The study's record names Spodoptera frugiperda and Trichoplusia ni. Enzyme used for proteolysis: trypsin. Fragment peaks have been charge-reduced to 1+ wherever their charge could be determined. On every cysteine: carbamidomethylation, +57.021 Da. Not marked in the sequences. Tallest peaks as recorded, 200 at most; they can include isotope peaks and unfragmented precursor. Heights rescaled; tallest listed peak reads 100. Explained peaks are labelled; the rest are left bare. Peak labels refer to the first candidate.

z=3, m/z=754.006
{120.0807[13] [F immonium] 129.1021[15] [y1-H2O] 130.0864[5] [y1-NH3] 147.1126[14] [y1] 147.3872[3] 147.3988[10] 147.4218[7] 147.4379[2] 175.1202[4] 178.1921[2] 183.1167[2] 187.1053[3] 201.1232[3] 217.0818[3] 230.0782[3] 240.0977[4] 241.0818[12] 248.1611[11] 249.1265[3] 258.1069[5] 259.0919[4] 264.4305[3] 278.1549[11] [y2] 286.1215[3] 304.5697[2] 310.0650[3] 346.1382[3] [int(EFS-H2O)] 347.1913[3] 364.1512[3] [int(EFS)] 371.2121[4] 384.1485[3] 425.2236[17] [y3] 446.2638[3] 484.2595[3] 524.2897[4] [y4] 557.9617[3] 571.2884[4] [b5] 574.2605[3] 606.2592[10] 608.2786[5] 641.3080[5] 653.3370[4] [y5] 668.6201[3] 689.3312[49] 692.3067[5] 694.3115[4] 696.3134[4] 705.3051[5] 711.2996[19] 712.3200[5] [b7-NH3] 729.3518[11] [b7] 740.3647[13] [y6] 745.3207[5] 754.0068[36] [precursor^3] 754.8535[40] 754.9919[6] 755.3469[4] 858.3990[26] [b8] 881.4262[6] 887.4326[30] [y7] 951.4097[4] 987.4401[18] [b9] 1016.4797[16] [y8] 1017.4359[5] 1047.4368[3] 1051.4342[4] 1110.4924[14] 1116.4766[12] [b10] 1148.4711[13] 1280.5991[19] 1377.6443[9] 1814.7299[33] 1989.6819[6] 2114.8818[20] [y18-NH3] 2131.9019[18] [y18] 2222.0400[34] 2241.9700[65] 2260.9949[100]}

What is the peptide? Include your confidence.
KAQNESAEEEQEFSEVFMK 0.99

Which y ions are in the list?
y1, y2, y3, y4, y5, y6, y7, y8 and y18.